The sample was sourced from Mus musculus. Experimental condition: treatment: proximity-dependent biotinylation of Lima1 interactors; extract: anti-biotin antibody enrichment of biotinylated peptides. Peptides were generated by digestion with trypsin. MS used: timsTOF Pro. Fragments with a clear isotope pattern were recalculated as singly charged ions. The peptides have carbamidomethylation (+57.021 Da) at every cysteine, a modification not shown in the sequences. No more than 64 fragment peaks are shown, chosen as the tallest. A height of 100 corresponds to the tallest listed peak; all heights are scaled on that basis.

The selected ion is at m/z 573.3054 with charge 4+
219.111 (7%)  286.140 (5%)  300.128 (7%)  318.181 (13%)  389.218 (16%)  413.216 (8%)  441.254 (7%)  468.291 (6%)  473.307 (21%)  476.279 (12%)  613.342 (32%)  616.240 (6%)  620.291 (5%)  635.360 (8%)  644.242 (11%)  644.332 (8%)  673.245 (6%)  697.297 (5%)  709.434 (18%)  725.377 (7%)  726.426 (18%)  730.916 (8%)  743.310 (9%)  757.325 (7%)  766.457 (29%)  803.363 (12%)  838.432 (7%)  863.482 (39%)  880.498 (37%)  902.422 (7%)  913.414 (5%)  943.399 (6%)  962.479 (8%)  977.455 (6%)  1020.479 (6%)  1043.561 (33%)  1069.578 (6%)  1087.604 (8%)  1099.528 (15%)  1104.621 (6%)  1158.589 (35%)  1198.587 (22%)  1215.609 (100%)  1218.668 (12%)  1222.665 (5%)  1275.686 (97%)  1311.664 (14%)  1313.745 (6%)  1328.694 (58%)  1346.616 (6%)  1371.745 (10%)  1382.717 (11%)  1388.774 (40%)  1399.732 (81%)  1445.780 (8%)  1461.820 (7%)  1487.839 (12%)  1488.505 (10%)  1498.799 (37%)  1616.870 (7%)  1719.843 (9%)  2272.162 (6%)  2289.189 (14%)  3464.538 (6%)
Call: GILM[Oxidation]NEEVLGNQIHLHVTTR - 99%
Calculated monoisotopic mass: 2289.1899 Da
Precursor error: +1.1 ppm
Intensity explained: 31%
Backbone bonds with an ion: 10 of 19
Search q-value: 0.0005
Protein match: Translation initiation factor eIF2B subunit epsilon (Eif2b5, Q8CHW4)
Residues: 271-290
Organism: Mus musculus
Residues the ladder does not order: G1-E6, Q12-I13, V17-R20
Peak annotations: 1275.686 [y11], 1388.774 [y12], 863.482 [y7], 613.342 [y5], 726.426 [y6], 1487.839 [y13], 1218.668 [y10], 803.363 [b7], 476.279 [y4], 1371.745 [y12-NH3], 413.216 [b4-H2O], 1087.604 [y9-NH3], 1616.870 [y14], 838.432 [b8-CH4SO], 300.128 [int. GNQ], 902.422 [b8], 1104.621 [y9]